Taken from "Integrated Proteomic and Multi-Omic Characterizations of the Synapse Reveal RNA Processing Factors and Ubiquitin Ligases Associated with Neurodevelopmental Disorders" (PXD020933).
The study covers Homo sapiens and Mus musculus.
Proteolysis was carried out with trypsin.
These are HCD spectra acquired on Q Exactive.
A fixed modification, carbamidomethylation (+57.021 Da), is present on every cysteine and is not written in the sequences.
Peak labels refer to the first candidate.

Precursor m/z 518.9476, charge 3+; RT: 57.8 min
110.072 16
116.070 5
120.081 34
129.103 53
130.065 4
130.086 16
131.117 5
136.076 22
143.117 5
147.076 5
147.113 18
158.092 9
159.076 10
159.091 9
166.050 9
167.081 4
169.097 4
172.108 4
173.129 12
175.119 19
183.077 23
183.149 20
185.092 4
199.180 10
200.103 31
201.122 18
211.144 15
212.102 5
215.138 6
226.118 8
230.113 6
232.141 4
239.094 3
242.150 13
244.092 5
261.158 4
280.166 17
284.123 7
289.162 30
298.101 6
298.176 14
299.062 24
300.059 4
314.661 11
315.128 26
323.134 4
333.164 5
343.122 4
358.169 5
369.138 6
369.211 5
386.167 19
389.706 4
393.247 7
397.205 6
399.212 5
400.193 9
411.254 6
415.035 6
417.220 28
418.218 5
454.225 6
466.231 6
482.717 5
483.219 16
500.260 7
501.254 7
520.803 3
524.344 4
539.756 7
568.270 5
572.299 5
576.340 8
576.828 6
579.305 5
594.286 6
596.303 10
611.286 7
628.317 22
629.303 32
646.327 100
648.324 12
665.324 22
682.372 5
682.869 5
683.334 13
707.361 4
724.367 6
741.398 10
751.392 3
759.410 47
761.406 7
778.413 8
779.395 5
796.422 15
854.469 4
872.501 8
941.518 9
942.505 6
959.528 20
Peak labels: 158.092 = y1-NH3; 169.097 = AP internal; 172.108 = a2; 173.129 = LS-CO internal; 175.119 = y1; 183.077 = b2-NH3; 183.149 = PL-CO internal; 200.103 = b2; 201.122 = LS internal; 211.144 = PL internal; 212.102 = QT-H2O internal; 230.113 = QT internal; 232.141 = y2; 242.150 = LQ internal; 244.092 = QD internal; 280.166 = PLS-H2O internal; 284.123 = DAP internal; 289.162 = y3; 298.101 = b3-NH3; 298.176 = PLS internal; 314.661 = y6-H2O(2+); 315.128 = b3; 369.138 = b4-NH3; 369.211 = APLS internal; 386.167 = b4; 399.212 = y4-H2O; 400.193 = y4-NH3; 417.220 = y4; 483.219 = b5; 500.260 = y5-H2O; 524.344 = PLSLL internal; 576.828 = y11-NH3(2+); 596.303 = b6; 628.317 = y6-H2O; 629.303 = y6-NH3; 646.327 = y6; 665.324 = b7-H2O; 683.334 = b7; 741.398 = y7-H2O; 759.410 = y7; 778.413 = b8-H2O; 779.395 = b8-NH3; 796.422 = b8; 872.501 = y8; 941.518 = y9-H2O; 942.505 = y9-NH3; 959.528 = y9
Interpretation: AQDAPLSLLQTQGGR - very strong, 99%
Modifications: none; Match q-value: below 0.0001; From protein: Nestin (NES, P48681); Location: 407-421; Organism: Homo sapiens